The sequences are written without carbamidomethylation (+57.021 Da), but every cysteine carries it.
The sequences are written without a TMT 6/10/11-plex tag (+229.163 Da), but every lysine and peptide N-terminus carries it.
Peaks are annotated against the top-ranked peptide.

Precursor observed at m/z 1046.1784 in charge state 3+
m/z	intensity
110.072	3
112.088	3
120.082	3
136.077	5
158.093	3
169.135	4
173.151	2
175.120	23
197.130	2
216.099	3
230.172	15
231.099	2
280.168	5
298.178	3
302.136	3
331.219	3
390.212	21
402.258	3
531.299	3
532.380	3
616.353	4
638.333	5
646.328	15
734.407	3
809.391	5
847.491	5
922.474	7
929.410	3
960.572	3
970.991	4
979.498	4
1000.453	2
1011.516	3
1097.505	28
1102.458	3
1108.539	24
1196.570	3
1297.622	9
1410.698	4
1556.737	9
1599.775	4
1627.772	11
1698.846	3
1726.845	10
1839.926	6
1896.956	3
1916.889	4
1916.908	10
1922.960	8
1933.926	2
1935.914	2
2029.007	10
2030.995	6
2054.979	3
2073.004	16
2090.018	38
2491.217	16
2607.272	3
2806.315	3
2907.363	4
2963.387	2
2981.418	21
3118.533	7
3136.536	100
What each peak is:
175.120: y1 +R
390.212: y3 +SQ
929.410: y7
1000.453: y8 +A
1097.505: y9 +P
1196.570: y10 +V
1297.622: y11 +T
1410.698: y12 +I
2029.007: y18
2491.217: y22
2806.315: y25 +AED
331.219: b1 +T
402.258: b2 +A
531.299: b3 +E
646.328: b4 +D
809.391: b5 +Y
922.474: b6 +L
979.498: b7 +G
1108.539: b8 +E
1556.737: b12
1627.772: b13 +A
1726.845: b14 +V
1839.926: b15 +I
158.093: y1-NH3
1922.960: b16-H2O
1599.775: a13
1698.846: a14
3136.536: precursor
169.135: internal PV-CO
197.130: internal PV
216.099: internal SQ
280.168: internal PVT-H2O
298.178: internal PVT
112.088: imm. R-NH3
120.082: imm. F
136.077: imm. Y
230.172: intact tag
Candidates:
* TAEDYLGEPVTEAVITVPAYFNDSQR with a sodium ion in place of a proton (+21.982 Da) (unlocalised) [90%]
From protein: Chaperone protein DnaK (dnaK, Q0K757) | Observed mass: 3135.513 Da

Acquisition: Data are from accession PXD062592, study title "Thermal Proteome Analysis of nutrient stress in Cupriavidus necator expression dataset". The sample was sourced from Cupriavidus necator H16. Conditions of this sample: strain: H16; material: cells. Proteolysis: trypsin. Spectra from Q Exactive. Where isotope peaks gave a fragment's charge, it was converted to its singly charged m/z.